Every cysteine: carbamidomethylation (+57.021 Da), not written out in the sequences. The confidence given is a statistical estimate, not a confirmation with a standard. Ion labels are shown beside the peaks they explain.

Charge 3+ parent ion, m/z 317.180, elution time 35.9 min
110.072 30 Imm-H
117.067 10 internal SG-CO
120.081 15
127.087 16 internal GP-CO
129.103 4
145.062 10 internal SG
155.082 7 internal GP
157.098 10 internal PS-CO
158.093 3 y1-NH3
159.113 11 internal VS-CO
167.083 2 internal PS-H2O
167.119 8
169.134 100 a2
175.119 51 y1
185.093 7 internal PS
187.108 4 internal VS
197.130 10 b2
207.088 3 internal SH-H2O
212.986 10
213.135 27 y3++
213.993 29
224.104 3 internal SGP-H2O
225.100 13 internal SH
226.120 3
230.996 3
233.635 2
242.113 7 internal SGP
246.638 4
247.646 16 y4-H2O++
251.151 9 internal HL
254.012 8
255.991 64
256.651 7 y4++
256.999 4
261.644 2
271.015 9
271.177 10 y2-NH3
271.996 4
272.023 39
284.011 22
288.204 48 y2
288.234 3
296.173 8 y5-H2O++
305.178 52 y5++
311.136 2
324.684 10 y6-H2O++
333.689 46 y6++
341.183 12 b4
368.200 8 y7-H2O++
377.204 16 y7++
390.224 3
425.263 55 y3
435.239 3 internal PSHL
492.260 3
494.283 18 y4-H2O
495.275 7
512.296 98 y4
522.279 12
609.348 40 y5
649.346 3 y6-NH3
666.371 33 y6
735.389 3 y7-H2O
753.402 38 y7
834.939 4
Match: PVSGPSHLR
Chance of being right: 99%
Alternative assignments: none in contention
Mods: none; Formula: C41H68N14O12; Calculated mass: 948.5141 Da; Matched intensity: 77%; Backbone bonds with an ion: 7 of 8; Protein: Putative hydrolase DDAH2 (DDAH2, O95865); Position in protein: 165-173; Taxon: Homo sapiens; Neutral mass: 948.518 Da; Order taken from the database: P1-V2

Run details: Derived from Homo sapiens. The data were collected using HCD fragmentation.